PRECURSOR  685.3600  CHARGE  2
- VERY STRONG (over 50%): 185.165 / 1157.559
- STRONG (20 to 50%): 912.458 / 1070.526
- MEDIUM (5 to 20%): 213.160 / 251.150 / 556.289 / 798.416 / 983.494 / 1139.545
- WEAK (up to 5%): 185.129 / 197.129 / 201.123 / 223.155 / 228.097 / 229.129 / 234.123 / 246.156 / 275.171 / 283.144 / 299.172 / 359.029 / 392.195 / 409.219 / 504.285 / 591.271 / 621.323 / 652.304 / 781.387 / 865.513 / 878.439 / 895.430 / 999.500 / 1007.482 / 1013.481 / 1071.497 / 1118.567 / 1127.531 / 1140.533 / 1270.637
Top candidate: VISSANIEFYAR, 99%
Mods: none
Chemical formula: C62H96N16O19
Calculated mass: 1368.7038 Da
Explained intensity: 80%
Backbone bonds with an ion: 9 of 11
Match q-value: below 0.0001
Source protein: Replicative DNA helicase (dnaB, Q8KFW5)
Protein positions: 112-123
Taxon: Chlorobaculum tepidum
Residues whose order the peaks leave open: I7-E8, A11-R12
Matched peaks: 185.165 a(2), 201.123 int(IS), 213.160 b(2), 229.129 y(2)-NH3, 246.156 y(2), 299.172 int(ANI), 392.195 y(3)-NH3, 409.219 y(3), 556.289 y(4), 781.387 y(6)-NH3, 798.416 y(6), 895.430 y(7)-NH3, 912.458 y(7), 983.494 y(8), 1070.526 y(9), 1139.545 y(10)-H2O, 1140.533 y(10)-NH3, 1157.559 y(10), 1270.637 y(11)

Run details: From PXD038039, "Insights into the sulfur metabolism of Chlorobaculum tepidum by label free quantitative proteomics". Species: Chlorobaculum tepidum TLS. Sample conditions: material: whole cell lysate; time: 20 hours post incubation. Proteins were digested with trypsin. Fragmentation method: HCD.